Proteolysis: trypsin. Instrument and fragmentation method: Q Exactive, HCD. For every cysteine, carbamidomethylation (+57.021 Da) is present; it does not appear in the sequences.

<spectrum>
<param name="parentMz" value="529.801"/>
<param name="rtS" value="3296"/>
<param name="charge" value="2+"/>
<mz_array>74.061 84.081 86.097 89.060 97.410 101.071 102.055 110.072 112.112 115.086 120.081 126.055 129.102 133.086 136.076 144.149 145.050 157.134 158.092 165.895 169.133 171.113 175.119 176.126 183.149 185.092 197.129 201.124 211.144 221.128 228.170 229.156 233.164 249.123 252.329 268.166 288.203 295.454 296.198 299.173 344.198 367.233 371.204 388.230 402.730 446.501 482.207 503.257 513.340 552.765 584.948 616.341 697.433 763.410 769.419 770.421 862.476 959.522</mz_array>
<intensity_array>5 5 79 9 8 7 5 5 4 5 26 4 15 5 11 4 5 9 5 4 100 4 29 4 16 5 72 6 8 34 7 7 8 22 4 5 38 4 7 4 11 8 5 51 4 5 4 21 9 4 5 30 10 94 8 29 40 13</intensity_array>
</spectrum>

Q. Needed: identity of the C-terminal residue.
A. R = arginine.

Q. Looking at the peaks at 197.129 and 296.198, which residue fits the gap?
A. The gap equals 99.069 and corresponds to valine (V), which has a residue mass of 99.068.

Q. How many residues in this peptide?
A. The peptide has 10 residues.

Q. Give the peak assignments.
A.
imm(L/I)	86.097
imm(F)	120.081
y_1-NH3	158.092
a_2	169.133
y_1	175.119
b_2	197.129
b_3	296.198
int PVF	344.198
y_4-NH3	371.204
y_4	388.230
y_5	503.257
y_6	616.341
y_7	763.410
y_8	862.476
y_9	959.522

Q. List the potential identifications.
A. VPVFLDGGVR
Posterior probability: 0.99

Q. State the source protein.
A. Glycolate oxidase 2 (GLO2, Q9LRS0), residues 280 to 289; number of other genes with the same peptide: 4.

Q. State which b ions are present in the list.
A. b2 and b3.

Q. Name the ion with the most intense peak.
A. m/z 169.133 is due to a_2, that is, the first 2 residues (VP), charge 1+, minus CO.

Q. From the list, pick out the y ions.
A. y1, y4, y5, y6, y7, y8 and y9.